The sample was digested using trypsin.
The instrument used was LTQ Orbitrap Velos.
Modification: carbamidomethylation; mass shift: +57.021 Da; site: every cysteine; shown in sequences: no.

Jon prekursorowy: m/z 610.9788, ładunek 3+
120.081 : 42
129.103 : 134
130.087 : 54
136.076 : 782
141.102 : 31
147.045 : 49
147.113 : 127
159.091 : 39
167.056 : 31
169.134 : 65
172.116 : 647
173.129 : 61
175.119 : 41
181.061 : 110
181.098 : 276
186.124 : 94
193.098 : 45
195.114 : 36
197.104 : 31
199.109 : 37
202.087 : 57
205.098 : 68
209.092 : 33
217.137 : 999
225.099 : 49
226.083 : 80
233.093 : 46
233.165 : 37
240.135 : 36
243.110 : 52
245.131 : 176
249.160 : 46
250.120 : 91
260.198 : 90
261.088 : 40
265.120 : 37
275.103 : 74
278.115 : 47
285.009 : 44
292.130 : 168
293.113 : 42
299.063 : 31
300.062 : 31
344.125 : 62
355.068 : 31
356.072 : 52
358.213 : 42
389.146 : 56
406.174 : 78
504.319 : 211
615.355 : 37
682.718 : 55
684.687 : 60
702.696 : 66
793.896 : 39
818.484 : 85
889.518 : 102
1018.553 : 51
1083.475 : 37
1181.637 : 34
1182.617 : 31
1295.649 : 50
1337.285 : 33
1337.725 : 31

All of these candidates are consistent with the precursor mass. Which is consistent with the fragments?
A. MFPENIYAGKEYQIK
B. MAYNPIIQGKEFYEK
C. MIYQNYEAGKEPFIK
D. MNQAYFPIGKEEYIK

Result: C, MIYQNYEAGKEPFIK. Per candidate, the matched b and y ions number 2 for A, 1 for B, 10 for C and 2 for D.

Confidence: 99%
Assignments:
ion	m/z
immonium F	120.08
y1-H2O	129.10
y1-NH3	130.09
immonium Y	136.08
y1	147.11
int(GK)	186.12
a2	217.14
int(QN)	243.11
b2	245.13
int(NY-CO)	250.12
y2	260.20
int(YE-CO)	265.12
int(YE-H2O)	275.10
int(NY)	278.12
int(YQ)	292.13
int(YE)	293.11
int(PFI)	358.21
int(YQN)	406.17
y4	504.32
y5-H2O	615.36
y13++	793.90
y7	818.48
y8	889.52
y9	1018.55
y10	1181.64
y11	1295.65